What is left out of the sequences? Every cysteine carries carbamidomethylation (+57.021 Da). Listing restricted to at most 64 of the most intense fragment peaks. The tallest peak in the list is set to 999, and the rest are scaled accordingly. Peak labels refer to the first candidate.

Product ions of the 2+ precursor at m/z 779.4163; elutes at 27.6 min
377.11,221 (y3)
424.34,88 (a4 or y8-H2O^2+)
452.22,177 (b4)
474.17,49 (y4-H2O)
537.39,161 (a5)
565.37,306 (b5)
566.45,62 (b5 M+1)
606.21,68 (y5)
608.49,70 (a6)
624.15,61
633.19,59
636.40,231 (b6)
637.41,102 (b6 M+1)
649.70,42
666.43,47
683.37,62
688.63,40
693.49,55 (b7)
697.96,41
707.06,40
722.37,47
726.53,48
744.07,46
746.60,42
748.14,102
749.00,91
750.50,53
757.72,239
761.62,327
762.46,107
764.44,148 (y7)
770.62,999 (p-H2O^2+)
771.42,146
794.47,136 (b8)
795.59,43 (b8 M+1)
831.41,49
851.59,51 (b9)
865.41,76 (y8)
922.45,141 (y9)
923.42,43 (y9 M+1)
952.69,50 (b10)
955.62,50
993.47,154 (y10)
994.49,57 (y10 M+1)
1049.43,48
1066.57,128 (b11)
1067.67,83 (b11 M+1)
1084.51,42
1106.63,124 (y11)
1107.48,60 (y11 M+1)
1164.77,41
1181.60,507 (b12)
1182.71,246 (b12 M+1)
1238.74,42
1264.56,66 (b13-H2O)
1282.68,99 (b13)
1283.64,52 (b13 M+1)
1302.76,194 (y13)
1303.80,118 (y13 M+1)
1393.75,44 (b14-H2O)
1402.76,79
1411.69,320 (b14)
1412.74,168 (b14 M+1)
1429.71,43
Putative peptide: RVPVIAGTGTNDTEK, probability 0.99
Elemental formula: C65H112N20O24 | Calculated monoisotopic mass: 1556.8158 Da | Precursor mass error: +1.4 ppm | Bonds covered: 12 of 14 | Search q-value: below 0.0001 | Protein: 4-hydroxy-tetrahydrodipicolinate synthase (dapA, A6QGU6) | Location: 72-86 | Protein's organism: Staphylococcus aureus | Order taken from the database: R1-V2, P3-V4

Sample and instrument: The material is from Staphylococcus aureus subsp. aureus str. Newman. Sample details: strain: Newman; material: cells; medium: chemically defined medium without methionine; treatment: methionine addition after methionine deprivation; dose: 10 mM methionine; time: 60 min after methionine addition; method: Orbitrap Elite, label-free. The protease used was trypsin. The fragmentation method was CID. Fragment m/z values are accurate only to about 0.5.